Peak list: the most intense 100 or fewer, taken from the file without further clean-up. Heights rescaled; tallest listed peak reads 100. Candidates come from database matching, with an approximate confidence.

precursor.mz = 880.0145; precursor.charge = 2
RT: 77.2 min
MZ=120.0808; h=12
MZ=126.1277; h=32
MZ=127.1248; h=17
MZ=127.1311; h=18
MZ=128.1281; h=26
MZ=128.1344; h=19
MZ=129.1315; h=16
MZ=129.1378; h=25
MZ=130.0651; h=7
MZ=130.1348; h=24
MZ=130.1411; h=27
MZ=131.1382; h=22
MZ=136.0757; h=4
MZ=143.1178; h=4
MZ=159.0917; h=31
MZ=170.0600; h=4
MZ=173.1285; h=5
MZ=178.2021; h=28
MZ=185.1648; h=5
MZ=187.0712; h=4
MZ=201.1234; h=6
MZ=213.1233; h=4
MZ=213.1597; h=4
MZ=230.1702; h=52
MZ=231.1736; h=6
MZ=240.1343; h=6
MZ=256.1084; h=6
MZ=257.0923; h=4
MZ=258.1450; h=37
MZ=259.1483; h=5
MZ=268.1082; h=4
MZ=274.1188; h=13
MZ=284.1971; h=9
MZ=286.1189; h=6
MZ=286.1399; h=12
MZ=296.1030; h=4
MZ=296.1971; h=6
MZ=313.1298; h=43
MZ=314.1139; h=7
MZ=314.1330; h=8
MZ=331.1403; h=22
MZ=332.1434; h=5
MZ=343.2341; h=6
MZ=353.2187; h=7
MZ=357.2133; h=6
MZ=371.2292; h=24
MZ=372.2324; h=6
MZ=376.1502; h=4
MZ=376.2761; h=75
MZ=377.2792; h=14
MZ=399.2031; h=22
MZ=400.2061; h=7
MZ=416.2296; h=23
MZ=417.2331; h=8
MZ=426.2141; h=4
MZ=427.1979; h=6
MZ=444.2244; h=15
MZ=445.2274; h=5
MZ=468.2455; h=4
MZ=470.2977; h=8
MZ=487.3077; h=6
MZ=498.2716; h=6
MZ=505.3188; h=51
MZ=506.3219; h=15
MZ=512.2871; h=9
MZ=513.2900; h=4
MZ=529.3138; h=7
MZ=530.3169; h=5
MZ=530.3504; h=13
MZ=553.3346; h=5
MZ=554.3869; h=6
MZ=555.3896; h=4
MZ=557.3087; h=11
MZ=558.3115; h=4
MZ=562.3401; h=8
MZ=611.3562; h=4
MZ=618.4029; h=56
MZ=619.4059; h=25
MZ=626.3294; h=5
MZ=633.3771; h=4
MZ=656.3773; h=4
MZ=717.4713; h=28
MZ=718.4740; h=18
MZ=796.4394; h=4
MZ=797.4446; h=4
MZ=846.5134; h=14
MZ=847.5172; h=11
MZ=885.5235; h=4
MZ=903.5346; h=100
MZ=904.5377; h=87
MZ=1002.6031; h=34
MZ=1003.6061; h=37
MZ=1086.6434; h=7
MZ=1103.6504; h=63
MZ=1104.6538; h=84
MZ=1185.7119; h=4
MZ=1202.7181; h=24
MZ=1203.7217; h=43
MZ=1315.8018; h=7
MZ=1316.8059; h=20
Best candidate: WSGLLVTVGEVLEK[TMT6plex], 99%
Formula: C79[13C]4H136N17[15N]O23; Theoretical neutral mass: 1758.0130 Da; Precursor mass error: +0.8 ppm; Backbone bonds with an ion: 12 of 13; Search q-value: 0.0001; Protein match: Protein PRRC1 (Prrc1, Q3UPH1); Location: 387-400; Protein's organism: Mus musculus
Fragment ions: 126.1277 reporter ion, 127.1248 reporter ion, 127.1311 reporter ion, 128.1281 reporter ion, 128.1344 reporter ion, 129.1315 reporter ion, 129.1378 reporter ion, 130.1348 reporter ion, 130.1411 reporter ion, 131.1382 reporter ion, 159.0917 immonium W, 173.1285 internal VT-CO, 185.1648 internal LV-CO, 187.0712 internal GE, 201.1234 internal VT, 213.1597 internal LV, 230.1702 tag ion, 231.1736 tag ion isotope, 240.1343 internal SGL-H2O, 256.1084 b2-H2O, 258.1450 internal SGL, 259.1483 internal SGL isotope, 274.1188 b2, 284.1971 internal GLL, 286.1399 internal VGE, 313.1298 b3-H2O, 314.1330 b3-H2O isotope, 331.1403 b3, 332.1434 b3 isotope, 357.2133 internal VTVG, 371.2292 internal SGLL, 372.2324 internal SGLL isotope, 376.2761 y1, 377.2792 y1 isotope, 416.2296 a4, 417.2331 a4 isotope, 426.2141 b4-H2O, 444.2244 b4, 445.2274 b4 isotope, 487.3077 y2-H2O, 505.3188 y2, 506.3219 y2 isotope, 529.3138 a5, 530.3169 a5 isotope, 557.3087 b5, 558.3115 b5 isotope, 618.4029 y3, 619.4059 y3 isotope, 656.3773 b6, 717.4713 y4, 718.4740 y4 isotope, 846.5134 y5, 847.5172 y5 isotope, 885.5235 y6-H2O, 903.5346 y6, 904.5377 y6 isotope, 1002.6031 y7, 1003.6061 y7 isotope, 1103.6504 y8, 1104.6538 y8 isotope, 1202.7181 y9, 1315.8018 y10

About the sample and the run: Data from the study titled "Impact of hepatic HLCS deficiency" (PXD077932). Taxonomy: Mus musculus. Sample details: run type: fraction series; material: liver; genotype: Hlcs floxed; time: 24 h fasted; tmt mix: eGFP-injected control and iCre-injected Hlcs liver knockout; fraction: 8. Digest: trypsin. MS/MS on Orbitrap Fusion Lumos, fragmentation by HCD.